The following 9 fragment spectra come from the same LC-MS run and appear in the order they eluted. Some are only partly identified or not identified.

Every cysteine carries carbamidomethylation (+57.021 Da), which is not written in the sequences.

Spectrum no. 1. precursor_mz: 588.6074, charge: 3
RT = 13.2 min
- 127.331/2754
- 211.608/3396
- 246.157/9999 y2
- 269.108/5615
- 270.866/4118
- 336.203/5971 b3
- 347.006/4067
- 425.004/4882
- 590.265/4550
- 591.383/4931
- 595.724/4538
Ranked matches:
#1 VVHMHGACSHLSSDAR, 60%
#2 something unlisted, 40%
Neutral mass: 1762.800 Da

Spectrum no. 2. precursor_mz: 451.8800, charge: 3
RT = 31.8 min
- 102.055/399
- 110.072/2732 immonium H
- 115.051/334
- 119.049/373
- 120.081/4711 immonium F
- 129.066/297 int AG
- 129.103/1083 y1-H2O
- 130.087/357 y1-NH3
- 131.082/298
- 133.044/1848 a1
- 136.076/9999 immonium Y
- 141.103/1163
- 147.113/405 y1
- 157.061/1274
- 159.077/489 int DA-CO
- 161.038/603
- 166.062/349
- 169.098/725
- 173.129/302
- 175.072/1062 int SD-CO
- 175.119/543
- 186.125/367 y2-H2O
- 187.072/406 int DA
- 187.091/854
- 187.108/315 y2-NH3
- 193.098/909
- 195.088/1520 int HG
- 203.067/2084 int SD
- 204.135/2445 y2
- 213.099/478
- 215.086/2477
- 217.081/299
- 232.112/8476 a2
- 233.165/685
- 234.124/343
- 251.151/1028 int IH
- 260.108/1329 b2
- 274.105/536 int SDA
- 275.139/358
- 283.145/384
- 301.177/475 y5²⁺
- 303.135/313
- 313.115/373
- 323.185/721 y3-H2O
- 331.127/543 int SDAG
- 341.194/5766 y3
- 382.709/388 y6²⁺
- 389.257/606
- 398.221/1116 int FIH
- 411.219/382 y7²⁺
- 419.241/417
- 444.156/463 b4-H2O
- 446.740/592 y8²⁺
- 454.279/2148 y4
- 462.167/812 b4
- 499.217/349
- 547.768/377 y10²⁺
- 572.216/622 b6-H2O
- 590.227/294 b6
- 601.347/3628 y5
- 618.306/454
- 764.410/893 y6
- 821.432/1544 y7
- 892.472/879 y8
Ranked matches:
#1 CVSDAGYFIHGK, 99%
Intensity explained: 80%
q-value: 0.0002
Neutral mass: 1352.618 Da

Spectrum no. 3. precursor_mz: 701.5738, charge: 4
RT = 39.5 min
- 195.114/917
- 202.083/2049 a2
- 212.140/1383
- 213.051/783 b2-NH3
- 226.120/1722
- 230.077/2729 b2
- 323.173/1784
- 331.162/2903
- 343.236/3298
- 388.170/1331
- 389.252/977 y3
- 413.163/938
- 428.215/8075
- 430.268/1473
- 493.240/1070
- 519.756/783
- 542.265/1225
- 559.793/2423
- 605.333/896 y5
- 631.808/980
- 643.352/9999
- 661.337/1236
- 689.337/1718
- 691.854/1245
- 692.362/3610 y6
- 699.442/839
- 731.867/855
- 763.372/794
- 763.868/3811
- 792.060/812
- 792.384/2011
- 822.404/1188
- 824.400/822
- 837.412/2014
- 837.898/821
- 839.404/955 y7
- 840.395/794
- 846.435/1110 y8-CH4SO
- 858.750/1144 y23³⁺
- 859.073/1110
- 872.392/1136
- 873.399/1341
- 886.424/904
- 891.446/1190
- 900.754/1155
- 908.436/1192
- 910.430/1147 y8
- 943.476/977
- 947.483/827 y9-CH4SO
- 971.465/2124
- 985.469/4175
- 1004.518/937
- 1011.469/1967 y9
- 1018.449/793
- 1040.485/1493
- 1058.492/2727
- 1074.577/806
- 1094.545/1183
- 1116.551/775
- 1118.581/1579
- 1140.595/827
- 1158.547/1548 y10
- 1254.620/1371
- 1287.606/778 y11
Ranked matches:
#1 NDSNSATDREALNKEFTAM[Oxidation]SSELTR, 90%
Intensity explained: 19%
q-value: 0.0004
Neutral mass: 2802.266 Da

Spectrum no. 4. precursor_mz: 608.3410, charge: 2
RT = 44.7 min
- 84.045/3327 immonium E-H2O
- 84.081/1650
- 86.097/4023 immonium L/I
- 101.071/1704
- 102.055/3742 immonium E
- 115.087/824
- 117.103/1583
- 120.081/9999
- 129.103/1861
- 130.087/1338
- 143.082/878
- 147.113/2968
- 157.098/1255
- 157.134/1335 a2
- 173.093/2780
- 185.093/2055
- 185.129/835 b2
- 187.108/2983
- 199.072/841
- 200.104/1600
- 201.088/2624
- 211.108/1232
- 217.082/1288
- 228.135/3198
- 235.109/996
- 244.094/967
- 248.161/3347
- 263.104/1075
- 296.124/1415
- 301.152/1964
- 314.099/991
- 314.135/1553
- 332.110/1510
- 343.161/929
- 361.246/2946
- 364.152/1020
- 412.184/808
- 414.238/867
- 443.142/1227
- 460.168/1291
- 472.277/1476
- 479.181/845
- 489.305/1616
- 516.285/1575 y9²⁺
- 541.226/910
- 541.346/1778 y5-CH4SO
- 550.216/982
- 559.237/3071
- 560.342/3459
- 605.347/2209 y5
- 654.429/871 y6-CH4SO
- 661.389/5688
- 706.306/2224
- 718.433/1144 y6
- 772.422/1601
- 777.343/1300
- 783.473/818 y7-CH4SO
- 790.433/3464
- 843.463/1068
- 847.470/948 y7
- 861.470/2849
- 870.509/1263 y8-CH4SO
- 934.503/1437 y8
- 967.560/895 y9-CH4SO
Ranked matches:
#1 IAPSELGILM[Oxidation]R, 90%
Intensity explained: 21%
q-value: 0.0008
Neutral mass: 1214.667 Da

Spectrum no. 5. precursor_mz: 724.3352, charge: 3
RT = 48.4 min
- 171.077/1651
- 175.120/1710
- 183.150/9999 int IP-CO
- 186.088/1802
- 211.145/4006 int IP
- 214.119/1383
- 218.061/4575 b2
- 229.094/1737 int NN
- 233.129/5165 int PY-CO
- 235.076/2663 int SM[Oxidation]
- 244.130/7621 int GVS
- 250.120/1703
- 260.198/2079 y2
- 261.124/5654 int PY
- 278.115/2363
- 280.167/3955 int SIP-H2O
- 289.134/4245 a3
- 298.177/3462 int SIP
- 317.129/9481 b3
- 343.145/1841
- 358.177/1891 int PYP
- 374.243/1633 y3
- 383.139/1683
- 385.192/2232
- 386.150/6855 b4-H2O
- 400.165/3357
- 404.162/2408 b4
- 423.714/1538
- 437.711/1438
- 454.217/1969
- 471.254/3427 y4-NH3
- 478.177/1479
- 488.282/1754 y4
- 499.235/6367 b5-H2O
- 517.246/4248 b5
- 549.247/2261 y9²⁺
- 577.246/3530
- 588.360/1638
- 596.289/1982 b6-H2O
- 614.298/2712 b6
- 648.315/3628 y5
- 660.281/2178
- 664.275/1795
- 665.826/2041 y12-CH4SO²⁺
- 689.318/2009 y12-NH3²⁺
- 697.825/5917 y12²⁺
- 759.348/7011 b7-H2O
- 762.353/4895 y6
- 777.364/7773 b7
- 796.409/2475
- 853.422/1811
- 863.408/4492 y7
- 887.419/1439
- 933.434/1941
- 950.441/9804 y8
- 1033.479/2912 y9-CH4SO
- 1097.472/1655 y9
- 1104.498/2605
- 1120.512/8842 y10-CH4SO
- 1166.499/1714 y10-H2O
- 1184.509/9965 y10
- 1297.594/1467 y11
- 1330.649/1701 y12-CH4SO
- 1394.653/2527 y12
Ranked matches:
#1 CGVSIPYPISM[Oxidation]STNCNNIK, 99%
Intensity explained: 80%
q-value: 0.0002
Neutral mass: 2169.984 Da

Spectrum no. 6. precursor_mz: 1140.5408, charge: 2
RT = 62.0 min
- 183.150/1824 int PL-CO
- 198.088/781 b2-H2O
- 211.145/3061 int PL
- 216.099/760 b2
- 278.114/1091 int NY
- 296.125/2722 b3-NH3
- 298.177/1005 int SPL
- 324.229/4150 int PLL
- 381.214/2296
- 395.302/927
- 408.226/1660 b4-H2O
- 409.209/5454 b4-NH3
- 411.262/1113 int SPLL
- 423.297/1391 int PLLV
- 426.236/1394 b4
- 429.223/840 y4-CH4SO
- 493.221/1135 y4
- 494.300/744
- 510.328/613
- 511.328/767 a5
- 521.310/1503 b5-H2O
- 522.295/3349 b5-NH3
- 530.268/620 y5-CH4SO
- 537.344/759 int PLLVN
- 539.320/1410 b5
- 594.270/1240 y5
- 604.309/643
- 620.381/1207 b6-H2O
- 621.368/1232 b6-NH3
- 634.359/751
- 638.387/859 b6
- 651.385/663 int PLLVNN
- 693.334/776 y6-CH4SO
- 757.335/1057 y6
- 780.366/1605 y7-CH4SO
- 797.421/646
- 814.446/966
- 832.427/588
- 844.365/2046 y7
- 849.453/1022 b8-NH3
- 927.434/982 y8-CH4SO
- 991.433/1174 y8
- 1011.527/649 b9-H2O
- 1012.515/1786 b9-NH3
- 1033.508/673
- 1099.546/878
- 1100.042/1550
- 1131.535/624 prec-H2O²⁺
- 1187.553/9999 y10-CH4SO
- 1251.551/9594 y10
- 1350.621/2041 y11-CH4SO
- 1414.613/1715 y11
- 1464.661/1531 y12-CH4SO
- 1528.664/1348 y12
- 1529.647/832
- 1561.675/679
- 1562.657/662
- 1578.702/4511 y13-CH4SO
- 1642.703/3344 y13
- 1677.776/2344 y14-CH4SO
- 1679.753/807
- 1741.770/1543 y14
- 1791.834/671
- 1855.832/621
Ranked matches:
#1 QSPLLVNNYPYFSYTGNM[Oxidation]R, 99%
Intensity explained: 86%
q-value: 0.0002
Neutral mass: 2279.067 Da

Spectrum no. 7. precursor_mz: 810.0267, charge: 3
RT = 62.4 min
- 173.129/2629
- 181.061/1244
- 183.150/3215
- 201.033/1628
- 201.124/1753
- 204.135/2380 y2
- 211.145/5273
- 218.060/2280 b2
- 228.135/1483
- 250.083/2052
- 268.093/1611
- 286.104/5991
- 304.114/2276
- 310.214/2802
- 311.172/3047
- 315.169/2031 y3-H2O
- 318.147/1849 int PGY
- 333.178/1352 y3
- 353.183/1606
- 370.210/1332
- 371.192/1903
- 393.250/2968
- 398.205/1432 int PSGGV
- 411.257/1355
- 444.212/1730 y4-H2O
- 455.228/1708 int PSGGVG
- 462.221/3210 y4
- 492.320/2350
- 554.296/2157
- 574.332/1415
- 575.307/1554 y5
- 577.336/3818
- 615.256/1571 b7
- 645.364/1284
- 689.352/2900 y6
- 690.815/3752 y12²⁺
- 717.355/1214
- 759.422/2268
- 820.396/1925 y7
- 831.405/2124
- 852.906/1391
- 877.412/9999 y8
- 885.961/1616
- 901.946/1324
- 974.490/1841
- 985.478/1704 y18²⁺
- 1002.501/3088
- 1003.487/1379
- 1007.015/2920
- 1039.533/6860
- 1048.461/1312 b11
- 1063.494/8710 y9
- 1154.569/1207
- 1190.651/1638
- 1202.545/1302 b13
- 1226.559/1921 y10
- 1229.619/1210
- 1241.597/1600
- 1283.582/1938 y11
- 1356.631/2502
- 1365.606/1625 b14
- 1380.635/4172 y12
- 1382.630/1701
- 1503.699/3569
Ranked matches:
#1 GCPSGGVGVYNPGYWGMNIEEGK, 99%
Intensity explained: 40%
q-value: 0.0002
Neutral mass: 2427.058 Da
Further peaks fit a co-eluting peptide: ESSIPLVTVFDSDPNNHPYVAK, charge 3, m/z 810.40; its peaks: b3 304.11, y5 577.34, y9 1039.53, y10 1154.57, y11 1241.60, y12 1356.63, y13 1503.70

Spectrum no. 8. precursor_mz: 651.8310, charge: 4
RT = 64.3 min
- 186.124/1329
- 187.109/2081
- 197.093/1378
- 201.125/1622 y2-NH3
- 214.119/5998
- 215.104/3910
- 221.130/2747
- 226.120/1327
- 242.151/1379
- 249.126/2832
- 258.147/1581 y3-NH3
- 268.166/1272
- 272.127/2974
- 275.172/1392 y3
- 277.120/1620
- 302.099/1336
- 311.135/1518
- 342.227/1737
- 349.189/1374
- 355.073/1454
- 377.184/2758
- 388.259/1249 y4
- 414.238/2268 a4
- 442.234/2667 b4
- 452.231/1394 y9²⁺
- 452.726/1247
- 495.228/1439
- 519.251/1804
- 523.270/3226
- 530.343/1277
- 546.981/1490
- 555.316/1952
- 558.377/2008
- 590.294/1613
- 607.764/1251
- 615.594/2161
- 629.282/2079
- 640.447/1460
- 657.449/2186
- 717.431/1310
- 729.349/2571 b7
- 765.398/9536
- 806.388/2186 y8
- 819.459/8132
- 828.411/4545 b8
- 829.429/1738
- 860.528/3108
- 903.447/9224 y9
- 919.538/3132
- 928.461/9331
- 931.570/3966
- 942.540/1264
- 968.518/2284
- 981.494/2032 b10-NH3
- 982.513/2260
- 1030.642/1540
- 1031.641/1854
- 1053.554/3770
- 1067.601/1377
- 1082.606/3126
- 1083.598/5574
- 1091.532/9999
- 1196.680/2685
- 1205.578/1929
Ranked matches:
#1 SKPETGEVIGVFESLQPSDTDLGAK, 85%
#2 something unlisted, 15%
Intensity explained: 19%
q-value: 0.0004
Neutral mass: 2603.295 Da

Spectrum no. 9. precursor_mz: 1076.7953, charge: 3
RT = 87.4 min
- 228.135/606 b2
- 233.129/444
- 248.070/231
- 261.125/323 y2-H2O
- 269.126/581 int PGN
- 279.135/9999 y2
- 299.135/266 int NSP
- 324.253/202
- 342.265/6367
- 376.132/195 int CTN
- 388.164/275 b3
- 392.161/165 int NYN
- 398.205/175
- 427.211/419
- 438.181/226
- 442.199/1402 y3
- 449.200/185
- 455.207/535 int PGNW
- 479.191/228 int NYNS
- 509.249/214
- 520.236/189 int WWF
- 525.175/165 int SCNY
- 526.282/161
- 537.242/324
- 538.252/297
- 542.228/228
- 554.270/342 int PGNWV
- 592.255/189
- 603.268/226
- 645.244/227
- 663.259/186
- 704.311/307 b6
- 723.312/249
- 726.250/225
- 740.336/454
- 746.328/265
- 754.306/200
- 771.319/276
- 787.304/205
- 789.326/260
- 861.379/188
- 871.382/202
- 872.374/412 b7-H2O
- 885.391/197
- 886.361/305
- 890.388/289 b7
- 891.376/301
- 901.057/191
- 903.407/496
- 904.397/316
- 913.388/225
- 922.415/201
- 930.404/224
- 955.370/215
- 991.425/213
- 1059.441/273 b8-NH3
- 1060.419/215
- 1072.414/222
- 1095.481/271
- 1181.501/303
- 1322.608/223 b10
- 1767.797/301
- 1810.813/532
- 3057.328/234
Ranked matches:
#1 VQCTNTWWFVSCNYNSPGNWVGEYPY, 90%
Intensity explained: 49%
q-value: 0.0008
Neutral mass: 3227.364 Da

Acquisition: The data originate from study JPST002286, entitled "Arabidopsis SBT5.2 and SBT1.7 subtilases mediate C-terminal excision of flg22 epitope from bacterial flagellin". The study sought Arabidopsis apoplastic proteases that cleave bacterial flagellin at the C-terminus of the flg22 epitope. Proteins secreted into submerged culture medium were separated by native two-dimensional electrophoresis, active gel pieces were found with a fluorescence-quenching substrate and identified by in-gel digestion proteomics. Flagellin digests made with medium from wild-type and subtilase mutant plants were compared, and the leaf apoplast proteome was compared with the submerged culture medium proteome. The sample: organism: Arabidopsis thaliana; strain: Columbia; material: submerged culture medium; genotype: wild type; medium: B5 liquid medium with 1% sucrose; extract: Lys-C/trypsin digest. Peptides were produced with trypsin as the protease. The fragmentation method was HCD, and the measurements were made on Q Exactive.